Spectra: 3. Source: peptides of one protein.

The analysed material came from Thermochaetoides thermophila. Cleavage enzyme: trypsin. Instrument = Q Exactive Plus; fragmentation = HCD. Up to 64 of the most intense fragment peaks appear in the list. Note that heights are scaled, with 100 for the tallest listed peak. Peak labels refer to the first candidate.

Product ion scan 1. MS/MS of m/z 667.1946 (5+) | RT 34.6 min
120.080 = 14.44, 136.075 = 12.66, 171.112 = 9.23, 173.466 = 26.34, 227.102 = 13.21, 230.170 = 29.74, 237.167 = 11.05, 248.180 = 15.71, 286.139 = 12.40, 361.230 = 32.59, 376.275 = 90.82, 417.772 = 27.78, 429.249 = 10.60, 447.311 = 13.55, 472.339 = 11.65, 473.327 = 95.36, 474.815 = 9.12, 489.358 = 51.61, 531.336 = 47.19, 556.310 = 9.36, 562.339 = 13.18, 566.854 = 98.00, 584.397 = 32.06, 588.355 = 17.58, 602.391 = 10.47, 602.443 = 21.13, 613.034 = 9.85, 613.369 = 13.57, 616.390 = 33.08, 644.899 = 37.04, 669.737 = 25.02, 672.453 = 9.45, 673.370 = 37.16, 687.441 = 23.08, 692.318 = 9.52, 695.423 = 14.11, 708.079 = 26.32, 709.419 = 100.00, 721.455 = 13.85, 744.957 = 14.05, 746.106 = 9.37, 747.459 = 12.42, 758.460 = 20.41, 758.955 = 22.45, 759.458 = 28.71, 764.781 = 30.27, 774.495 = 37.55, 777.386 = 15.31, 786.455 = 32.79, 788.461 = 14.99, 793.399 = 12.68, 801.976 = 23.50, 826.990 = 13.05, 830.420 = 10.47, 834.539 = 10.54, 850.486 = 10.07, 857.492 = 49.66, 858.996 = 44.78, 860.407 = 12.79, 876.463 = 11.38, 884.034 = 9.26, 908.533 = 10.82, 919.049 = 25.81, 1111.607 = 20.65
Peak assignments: [(376.275, "y1 +K(+229.16)"), (489.358, "y2 +L"), (602.443, "y3 +L"), (774.495, "y5 +GD"), (687.441, "y8++ +K(+229.16)EI"), (744.957, "y9++ +D"), (801.976, "y10++ +N"), (858.996, "y11++ +N"), (908.533, "y12++ +V"), (584.397, "b3 +(+229.16)-QII"), (721.455, "b4 +H"), (361.230, "b4++"), (834.539, "b5 +L"), (417.772, "b5++"), (531.336, "b7++ +IN"), (566.854, "b8++ +A"), (616.390, "b9++ +V"), (644.899, "b10++ +G"), (709.419, "b11++ +E"), (758.955, "b12++ +V"), (850.486, "y11-NH3++"), (171.112, "int AV"), (286.139, "int VGE"), (230.170, "whole tag"), (759.458, "b12++ isotope")]
What it could be:
* (+229.16)-QIIHLINAVGEVVNNDK(+229.16)EIGDLLK(+229.16): secure, 99%

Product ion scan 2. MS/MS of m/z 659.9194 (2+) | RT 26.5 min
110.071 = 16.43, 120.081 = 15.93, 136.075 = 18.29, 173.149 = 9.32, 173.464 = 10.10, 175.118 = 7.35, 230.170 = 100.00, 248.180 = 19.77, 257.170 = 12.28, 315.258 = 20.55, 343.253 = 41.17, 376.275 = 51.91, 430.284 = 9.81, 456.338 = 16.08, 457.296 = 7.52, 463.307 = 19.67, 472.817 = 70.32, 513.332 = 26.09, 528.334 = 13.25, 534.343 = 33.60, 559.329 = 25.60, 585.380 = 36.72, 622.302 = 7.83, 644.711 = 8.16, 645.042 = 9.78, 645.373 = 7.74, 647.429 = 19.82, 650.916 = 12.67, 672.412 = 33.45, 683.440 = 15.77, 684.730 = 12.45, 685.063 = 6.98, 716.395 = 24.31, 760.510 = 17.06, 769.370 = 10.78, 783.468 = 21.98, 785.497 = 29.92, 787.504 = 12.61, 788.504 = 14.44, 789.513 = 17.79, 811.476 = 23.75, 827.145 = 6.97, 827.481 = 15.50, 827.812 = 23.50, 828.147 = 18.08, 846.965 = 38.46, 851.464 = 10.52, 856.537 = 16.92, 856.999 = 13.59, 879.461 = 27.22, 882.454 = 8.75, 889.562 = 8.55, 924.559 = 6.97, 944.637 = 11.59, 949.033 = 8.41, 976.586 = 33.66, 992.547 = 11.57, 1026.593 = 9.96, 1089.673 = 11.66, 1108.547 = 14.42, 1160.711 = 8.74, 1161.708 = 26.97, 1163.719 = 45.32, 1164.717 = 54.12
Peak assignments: [(376.275, "y1 +K(+229.16)"), (463.307, "y2 +S"), (534.343, "y3 +A"), (647.429, "y4 +I"), (760.510, "y5 +L"), (889.562, "y6 +E"), (976.586, "y7 +S"), (343.253, "b1 +(+229.16)-L"), (430.284, "b2 +S"), (559.329, "b3 +E"), (672.412, "b4 +L"), (785.497, "b5 +I"), (856.537, "b6 +A"), (315.258, "a1"), (650.916, "precursor-H2O++"), (230.170, "whole tag")]
What it could be:
* (+229.16)-LSELIASK(+229.16): secure, 99%

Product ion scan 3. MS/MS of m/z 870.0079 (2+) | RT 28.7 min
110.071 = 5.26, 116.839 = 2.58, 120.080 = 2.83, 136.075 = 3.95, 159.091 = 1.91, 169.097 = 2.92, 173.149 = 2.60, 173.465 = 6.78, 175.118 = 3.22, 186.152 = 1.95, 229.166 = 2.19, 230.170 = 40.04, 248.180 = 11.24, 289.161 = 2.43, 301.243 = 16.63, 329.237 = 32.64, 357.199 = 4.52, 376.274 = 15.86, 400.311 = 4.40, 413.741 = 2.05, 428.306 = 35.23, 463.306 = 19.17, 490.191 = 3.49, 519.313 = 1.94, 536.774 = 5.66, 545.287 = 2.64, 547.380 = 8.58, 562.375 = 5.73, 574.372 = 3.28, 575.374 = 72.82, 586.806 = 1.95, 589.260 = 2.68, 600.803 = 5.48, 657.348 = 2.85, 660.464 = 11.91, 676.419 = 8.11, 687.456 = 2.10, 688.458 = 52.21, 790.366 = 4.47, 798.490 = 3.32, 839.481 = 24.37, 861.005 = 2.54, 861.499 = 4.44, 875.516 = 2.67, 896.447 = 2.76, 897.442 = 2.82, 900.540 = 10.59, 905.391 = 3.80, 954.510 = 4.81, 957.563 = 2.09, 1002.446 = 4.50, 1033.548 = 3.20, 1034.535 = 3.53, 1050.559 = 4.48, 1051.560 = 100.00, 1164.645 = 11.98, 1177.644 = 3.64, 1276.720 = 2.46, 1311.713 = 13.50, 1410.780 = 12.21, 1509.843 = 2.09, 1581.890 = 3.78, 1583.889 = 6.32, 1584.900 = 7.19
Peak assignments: [(376.274, "y1 +K(+229.16)"), (463.306, "y2 +S"), (562.375, "y3 +V"), (676.419, "y4 +N"), (839.481, "y5 +Y"), (954.510, "y6 +D"), (1051.560, "y7 +P"), (1164.645, "y8 +I"), (1311.713, "y9 +F"), (1410.780, "y10 +V"), (329.237, "b1 +(+229.16)-V"), (428.306, "b2 +V"), (575.374, "b3 +F"), (688.458, "b4 +I"), (900.540, "b6 +PD"), (1177.644, "b8 +YN"), (1276.720, "b9 +V"), (1033.548, "y7-H2O"), (1034.535, "y7-NH3"), (301.243, "a1"), (400.311, "a2"), (547.380, "a3"), (660.464, "a4"), (861.005, "precursor-H2O++"), (861.499, "precursor-NH3++"), (490.191, "int PDYN"), (589.260, "int PDYNV"), (120.080, "F immonium"), (136.075, "Y immonium"), (230.170, "whole tag")]
What it could be:
* (+229.16)-VVFIPDYNVSK(+229.16): secure, 99%

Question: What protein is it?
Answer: Alpha-1,4 glucan phosphorylase (CTHT_0039120, G0S3W5, Chaetomium thermophilum).

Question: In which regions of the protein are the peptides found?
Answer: LSELIASK (548-555), QIIHLINAVGEVVNNDKEIGDLLK (671-694), VVFIPDYNVSK (695-705).

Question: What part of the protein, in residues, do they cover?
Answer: Residues covered: 43; residues in the protein: 885; coverage: 5%.